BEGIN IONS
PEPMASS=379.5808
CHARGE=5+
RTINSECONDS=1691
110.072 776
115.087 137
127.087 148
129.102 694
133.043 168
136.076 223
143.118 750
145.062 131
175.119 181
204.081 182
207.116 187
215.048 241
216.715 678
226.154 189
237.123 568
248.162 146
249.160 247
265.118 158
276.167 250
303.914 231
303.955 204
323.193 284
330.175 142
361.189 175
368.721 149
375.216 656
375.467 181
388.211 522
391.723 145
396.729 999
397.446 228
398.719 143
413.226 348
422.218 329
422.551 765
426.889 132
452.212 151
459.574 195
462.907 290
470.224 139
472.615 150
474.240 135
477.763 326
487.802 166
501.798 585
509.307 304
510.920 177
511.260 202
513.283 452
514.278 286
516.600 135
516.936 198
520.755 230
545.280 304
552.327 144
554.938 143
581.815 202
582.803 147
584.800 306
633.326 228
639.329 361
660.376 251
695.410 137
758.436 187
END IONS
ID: AC(cam)DGNVDHAATHISNRR
P(correct): 99%
Mods: carbamidomethylation on C2
Mass error: +0.9 ppm
Share of listed intensity explained: 25%
Cleavages seen: 10 of 16
Observed mass: 1892.868 Da
Residues the ladder does not order: A1-C2, G4-N5, A10-T11, I13-R16
Peak annotations:
mz,ion
110.072,immonium H
388.211,y10 3+
513.283,y9 2+
639.329,y11 2+
477.763,y8 2+
514.278,y4-H2O
323.193,y5 2+
581.815,y10 2+
516.936,y14 3+ 13C
459.574,y12 3+
204.081,a2
175.119,y1
133.043,immonium C(cam)
391.723,y6 2+
554.938,y15 3+
516.600,y14 3+

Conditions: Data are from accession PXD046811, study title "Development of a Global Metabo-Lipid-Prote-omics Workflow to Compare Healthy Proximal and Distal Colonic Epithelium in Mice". The material is from Mus musculus. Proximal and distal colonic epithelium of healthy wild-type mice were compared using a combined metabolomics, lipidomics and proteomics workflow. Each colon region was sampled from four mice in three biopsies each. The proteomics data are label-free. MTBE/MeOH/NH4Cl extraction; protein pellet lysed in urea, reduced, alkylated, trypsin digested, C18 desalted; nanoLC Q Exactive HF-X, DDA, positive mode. Sample details: genotype: wild type; health: healthy. Proteolytic enzyme: trypsin. Instrument = Q Exactive HF-X; fragmentation = HCD.